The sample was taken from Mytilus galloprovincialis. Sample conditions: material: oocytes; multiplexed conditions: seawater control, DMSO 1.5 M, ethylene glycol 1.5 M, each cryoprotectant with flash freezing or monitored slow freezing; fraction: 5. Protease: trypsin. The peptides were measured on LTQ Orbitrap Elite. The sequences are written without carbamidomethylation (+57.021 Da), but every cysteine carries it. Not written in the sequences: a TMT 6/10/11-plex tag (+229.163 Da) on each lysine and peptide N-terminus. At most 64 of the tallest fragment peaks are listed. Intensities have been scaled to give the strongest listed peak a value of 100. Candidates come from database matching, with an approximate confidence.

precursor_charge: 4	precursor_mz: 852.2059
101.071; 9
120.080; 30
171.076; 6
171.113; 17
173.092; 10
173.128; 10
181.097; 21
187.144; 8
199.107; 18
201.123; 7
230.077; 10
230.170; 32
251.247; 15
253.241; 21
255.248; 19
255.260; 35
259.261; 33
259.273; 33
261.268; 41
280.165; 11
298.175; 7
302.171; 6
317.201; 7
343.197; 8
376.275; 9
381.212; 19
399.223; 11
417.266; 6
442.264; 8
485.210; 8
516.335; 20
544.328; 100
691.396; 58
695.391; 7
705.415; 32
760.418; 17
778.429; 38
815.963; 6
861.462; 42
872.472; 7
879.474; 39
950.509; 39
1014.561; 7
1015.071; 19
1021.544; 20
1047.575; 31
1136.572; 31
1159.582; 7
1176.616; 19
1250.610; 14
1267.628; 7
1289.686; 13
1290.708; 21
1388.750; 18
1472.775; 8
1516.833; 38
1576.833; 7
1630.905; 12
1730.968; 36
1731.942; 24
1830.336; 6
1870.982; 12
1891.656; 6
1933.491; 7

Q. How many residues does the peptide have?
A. The peptide has 27 residues.

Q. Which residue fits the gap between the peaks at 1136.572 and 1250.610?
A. With a residue mass of 114.043, asparagine (N) matches the gap of 114.038.

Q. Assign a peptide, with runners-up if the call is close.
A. SQVFSTAADNQPTVTIQVLEGERPMTK
Confidence: 99%

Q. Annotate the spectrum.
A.
101.07  Q immonium
120.08  F immonium
171.11  int. PT-CO
173.09  int. TA
173.13  int. TV-CO
181.10  int. PT-H2O
199.11  int. PT
201.12  int. TV
230.08  int. DN
230.17  whole tag
280.17  int. PTV-H2O
298.18  int. PTV
302.17  int. TVT
317.20  b1
343.20  int. TIQ
376.28  y1
399.22  int. PTVT
417.27  a2
442.26  int. VTIQ
516.34  a3
544.33  b3
691.40  b4
705.42  y4
760.42  b5-H2O
778.43  b5
861.46  b6-H2O
879.47  b6
950.51  b7
1014.56  y16^2
1021.54  b8
1047.58  y7
1136.57  b9
1159.58  y8-NH3
1176.62  y8
1250.61  b10
1289.69  y9
1388.75  y10
1472.78  y25-NH3^2
1516.83  y11
1730.97  y13

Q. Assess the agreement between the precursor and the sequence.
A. Error -2.1 ppm vs. calculated m/z 852.2077.

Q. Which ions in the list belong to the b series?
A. b1, b3, b4, b5, b6, b7, b8, b9 and b10.

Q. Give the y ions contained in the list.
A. y1, y4, y7, y8, y9, y10, y11, y13 and y16.

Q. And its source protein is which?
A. Endoplasmic reticulum chaperone BIP (MGAL_10B043700, A0A8B6DZ82), residues 498 to 524; number of other genes with the same peptide: 1.